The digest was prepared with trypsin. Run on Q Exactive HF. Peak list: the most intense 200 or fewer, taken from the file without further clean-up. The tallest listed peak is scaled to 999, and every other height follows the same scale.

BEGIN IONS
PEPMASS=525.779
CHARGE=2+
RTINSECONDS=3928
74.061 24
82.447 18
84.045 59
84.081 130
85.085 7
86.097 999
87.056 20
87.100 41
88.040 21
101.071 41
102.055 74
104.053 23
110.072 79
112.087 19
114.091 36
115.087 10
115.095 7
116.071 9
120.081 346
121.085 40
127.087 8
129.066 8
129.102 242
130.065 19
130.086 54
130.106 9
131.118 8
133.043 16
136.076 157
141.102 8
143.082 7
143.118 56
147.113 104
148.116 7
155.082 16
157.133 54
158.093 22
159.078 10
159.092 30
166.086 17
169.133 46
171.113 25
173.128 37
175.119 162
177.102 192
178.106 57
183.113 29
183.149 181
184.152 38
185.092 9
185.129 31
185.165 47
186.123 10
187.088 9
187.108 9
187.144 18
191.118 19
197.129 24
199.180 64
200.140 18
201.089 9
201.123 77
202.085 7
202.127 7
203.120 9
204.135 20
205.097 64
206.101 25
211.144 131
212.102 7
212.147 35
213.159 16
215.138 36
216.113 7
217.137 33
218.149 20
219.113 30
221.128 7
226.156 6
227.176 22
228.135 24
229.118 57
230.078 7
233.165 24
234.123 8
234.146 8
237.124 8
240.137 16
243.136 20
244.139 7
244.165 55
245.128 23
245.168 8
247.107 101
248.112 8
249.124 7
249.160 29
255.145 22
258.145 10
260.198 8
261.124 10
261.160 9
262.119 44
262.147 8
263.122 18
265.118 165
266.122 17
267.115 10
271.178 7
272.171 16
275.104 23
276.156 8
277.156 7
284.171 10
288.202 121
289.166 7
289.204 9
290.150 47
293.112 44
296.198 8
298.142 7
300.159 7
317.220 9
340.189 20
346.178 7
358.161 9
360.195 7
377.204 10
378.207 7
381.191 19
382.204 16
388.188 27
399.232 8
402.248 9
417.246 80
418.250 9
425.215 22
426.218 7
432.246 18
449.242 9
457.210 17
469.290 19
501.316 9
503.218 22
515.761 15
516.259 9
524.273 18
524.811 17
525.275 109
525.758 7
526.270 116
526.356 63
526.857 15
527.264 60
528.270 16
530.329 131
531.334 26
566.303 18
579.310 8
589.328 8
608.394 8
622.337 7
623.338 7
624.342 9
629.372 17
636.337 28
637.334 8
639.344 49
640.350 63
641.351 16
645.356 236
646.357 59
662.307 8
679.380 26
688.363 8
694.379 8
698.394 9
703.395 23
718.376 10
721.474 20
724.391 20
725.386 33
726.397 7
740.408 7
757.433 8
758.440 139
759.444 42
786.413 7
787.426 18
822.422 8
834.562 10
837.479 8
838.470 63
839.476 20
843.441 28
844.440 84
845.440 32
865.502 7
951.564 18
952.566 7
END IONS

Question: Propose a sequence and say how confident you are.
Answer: EYLDLEIR - 99%

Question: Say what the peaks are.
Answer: 86.10 -> imm L/I, 645.36 -> y5+, 265.12 -> a2+, 175.12 -> y1+, 136.08 -> imm Y, 758.44 -> y6+, 530.33 -> y4+, 288.20 -> y2+, 417.25 -> y3+, 102.06 -> a1+, 84.05 -> imm E-H2O, 646.36 -> y5+ 13C, 293.11 -> b2+, 759.44 -> y6+ 13C, 87.10 -> imm L/I 13C, 388.19 -> b3-H2O+, 531.33 -> y4+ 13C, 275.10 -> b2-H2O+, 503.22 -> b4-H2O+, 158.09 -> y1-NH3+, 88.04 -> imm D, 112.09 -> imm R-NH3, 266.12 -> a2+ 13C, 289.20 -> y2+ 13C, 358.16 -> internal DLE, 418.25 -> y3+ 13C, 399.23 -> y3-H2O+, 271.18 -> y2-NH3+
Probable second peptide in the scan: GFGFITYSR (2+, m/z 524.27): 205.10 -> b2+, 262.12 -> b3+, 425.22 -> y3+, 639.34 -> y5+, 786.41 -> y6+